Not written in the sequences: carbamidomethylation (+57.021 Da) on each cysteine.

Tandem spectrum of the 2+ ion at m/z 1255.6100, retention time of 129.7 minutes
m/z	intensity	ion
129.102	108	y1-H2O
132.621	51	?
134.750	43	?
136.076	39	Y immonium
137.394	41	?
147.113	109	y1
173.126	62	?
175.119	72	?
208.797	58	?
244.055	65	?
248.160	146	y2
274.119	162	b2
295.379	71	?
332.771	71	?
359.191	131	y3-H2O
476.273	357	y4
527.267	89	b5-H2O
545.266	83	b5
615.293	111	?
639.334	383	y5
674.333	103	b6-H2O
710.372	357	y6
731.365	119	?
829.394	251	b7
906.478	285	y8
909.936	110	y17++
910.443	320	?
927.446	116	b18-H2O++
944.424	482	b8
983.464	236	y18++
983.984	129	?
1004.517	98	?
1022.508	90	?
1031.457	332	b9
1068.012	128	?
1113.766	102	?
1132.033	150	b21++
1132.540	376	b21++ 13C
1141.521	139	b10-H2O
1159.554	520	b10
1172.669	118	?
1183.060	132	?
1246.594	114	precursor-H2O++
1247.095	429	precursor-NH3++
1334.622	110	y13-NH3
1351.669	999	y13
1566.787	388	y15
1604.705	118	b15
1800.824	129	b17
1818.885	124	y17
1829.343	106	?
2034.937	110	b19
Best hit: SWASLFHDSKPSSSSPVAYVETK [0.99]
Modifications: none
Precursor mass error: -2.8 ppm
Bonds covered: 13 of 22

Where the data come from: Origin (species): Homo sapiens. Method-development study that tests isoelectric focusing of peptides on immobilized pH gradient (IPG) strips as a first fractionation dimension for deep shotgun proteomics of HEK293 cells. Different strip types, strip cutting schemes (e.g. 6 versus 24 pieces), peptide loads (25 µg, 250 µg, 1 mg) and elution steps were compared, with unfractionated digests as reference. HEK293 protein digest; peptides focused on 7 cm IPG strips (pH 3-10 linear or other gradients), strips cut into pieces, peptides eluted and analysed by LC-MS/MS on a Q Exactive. The sample: run type: fraction series; strain: HEK293; material: cells; dose: 250 µg peptide; fraction: 06. Proteins were proteolysed with trypsin. How were the ions fragmented? By HCD.